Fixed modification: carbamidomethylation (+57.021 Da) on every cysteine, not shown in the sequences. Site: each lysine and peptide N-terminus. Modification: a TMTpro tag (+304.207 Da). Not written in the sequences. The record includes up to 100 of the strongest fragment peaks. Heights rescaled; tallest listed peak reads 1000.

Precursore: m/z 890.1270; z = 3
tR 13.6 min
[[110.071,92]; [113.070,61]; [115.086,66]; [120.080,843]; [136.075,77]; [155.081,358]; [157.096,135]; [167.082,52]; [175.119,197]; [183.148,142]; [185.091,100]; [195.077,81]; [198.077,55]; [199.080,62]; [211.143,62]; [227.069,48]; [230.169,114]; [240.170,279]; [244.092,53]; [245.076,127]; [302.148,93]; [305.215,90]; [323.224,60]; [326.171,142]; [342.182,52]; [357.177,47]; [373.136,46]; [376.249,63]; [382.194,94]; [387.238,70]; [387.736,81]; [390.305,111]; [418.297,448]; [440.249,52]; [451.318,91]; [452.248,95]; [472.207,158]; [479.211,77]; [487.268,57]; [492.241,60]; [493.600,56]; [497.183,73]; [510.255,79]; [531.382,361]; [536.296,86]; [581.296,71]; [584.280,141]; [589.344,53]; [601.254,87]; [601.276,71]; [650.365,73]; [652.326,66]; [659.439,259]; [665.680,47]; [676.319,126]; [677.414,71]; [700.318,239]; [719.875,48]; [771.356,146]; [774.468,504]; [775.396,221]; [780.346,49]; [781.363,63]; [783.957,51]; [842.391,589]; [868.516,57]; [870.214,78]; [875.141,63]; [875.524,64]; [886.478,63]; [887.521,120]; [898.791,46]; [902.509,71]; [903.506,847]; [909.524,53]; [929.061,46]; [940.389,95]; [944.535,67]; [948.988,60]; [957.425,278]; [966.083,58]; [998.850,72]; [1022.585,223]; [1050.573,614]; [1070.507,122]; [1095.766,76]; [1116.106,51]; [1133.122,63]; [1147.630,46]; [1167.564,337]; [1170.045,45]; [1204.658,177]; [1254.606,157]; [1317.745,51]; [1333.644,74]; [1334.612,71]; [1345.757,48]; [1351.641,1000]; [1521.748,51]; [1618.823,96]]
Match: LLQDEFPGIPSPLDAAVECHR (prob. 0.99)
Mods: only the fixed ones | Theoretical neutral mass: 2667.3651 Da | Precursor error: -2.2 ppm | Matched intensity: 74% | Source protein: Hemopexin (HPX, P02790) | Stretches of unproven order: C19-H20
Explained peaks:
y1: 175.119
y3: 472.207
y4: 601.254
y5: 700.318
y6: 771.356
y7: 842.391
y8: 957.425
y8++: 479.211
y9: 1070.507
y10: 1167.564
y10++: 584.280
y11: 1254.606
y12: 1351.641
y12++: 676.319
y14: 1521.748
y15: 1618.823
b1: 418.297
b2: 531.382
b3: 659.439
b4: 774.468
b5: 903.506
b6: 1050.573
b7: 1147.630
b8: 1204.658
b9: 1317.745
y8-NH3: 940.389
y12-H2O: 1333.644
y12-NH3: 1334.612
b5-NH3: 886.478
a1: 390.305
a6: 1022.585
int(PG): 155.081
int(PS-CO): 157.096
int(PS-H2O): 167.082
int(IP-CO): 183.148
int(PS): 185.091
int(IP): 211.143
int(QD): 244.092
int(DE): 245.076
int(FPG): 302.148
int(PLD): 326.171
int(LQD): 357.177
int(QDE): 373.136
int(PGIPS): 452.248
int(PSPLD): 510.255
int(PSPLDA): 581.296
Imm-H: 110.071
Imm-F: 120.080
intact tag: 305.215

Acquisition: The analysed material came from Homo sapiens. Experimental condition: run type: fraction series; material: spinal cord tissue; extract: high-pH reversed-phase peptide fraction; fraction: 86. The peptides come from proteins digested with trypsin. The fragmentation method was HCD, and the measurements were made on Orbitrap Astral.